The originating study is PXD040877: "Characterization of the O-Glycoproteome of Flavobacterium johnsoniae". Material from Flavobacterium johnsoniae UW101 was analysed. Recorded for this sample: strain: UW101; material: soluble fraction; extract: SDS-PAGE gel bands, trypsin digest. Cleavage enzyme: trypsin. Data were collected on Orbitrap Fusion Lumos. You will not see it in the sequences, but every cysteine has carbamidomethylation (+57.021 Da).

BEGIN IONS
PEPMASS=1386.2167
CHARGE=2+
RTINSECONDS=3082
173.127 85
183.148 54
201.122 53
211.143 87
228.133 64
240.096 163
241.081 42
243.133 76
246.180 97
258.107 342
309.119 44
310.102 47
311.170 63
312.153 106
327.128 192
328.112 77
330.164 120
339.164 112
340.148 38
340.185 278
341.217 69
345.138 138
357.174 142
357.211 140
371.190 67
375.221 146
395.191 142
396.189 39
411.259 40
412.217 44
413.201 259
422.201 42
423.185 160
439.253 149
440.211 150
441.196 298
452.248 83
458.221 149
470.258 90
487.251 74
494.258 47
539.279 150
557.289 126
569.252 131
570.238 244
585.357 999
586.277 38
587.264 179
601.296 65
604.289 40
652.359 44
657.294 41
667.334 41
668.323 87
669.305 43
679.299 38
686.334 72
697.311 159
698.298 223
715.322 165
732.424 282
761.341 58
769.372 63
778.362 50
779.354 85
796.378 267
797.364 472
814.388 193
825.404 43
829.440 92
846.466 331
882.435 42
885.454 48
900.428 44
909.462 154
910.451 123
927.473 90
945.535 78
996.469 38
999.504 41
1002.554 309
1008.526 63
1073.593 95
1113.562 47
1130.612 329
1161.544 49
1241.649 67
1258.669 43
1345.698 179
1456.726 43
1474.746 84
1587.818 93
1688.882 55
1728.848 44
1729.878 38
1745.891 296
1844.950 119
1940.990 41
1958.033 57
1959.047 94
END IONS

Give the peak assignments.
246.18  y_2 +VK
375.22  y_3 +E
585.36  y_5 +PI
732.42  y_6 +F
846.47  y_7 +N
945.54  y_8 +V
1002.55  y_9 +G
1073.59  y_10 +A
1130.61  y_11 +G
1258.67  y_12 +Q
1345.70  y_13 +S
1474.75  y_14 +E
1587.82  y_15 +L
1688.88  y_16 +T
1745.89  y_17 +G
1844.95  y_18 +V
1958.03  y_19 +I
258.11  b_2 +QE
345.14  b_3 +S
458.22  b_4 +I
587.26  b_5 +E
715.32  b_6 +Q
814.39  b_7 +V
927.47  b_8 +I
357.21  y_3-H2O
829.44  y_7-NH3
1241.65  y_12-NH3
1456.73  y_14-H2O
240.10  b_2-H2O
241.08  b_2-NH3
327.13  b_3-H2O
328.11  b_3-NH3
440.21  b_4-H2O
441.20  b_4-NH3
569.25  b_5-H2O
570.24  b_5-NH3
697.31  b_6-H2O
698.30  b_6-NH3
796.38  b_7-H2O
797.36  b_7-NH3
909.46  b_8-H2O
910.45  b_8-NH3
1008.53  b_9-H2O
173.13  int. SI-CO
183.15  int. PI-CO
201.12  int. SI
211.14  int. PI
228.13  int. QV
243.13  int. IE
312.15  int. ESI-H2O
330.16  int. ESI
339.16  int. EQV-H2O
340.19  int. PIE
341.22  int. QVI
357.17  int. EQV
371.19  int. IEQ
439.25  int. PIEV
470.26  int. IEQV
487.25  int. FPIE
1959.05  y_19 M+1

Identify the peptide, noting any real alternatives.
#1 QESIEQVIVGTLESQGAGVNFPIEVK (prob. 0.99)

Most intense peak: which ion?
The peak at m/z 585.357 belongs to y_5, i.e. the last 5 residues (PIEVK), charge 1+.

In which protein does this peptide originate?
beta-N-acetylhexosaminidase (Fjoh_2039, A5FIA4), residues 678 to 703.

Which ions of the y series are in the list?
y2, y3, y5, y6, y7, y8, y9, y10, y11, y12, y13, y14, y15, y16, y17, y18 and y19.

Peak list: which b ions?
b2, b3, b4, b5, b6, b7 and b8.